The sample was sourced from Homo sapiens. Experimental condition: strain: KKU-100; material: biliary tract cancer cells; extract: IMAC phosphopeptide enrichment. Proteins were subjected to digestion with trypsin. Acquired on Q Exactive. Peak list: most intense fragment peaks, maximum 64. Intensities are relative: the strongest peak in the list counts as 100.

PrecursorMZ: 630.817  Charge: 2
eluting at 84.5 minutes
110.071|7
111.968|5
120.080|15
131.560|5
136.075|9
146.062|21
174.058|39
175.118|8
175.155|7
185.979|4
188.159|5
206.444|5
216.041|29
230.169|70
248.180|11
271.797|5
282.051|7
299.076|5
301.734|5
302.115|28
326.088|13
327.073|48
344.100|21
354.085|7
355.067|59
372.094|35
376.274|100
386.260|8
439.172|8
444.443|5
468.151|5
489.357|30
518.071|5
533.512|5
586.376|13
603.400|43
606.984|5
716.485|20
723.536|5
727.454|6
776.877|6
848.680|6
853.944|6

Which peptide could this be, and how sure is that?
#1 [+42.0106]-MQY[+79.9663]LNIK[+229.1629]: 99%

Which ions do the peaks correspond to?
imm Y (136.075), a1 (146.062), b1 (174.058), imm Y(ph) (216.041), whole tag (230.169), b2 (302.115), QY[+79.9663]-CO internal (344.100), QY[+79.9663] internal (372.094), y1 (376.274), y2 (489.357), y3-NH3 (586.376), y3 (603.400), y4 (716.485)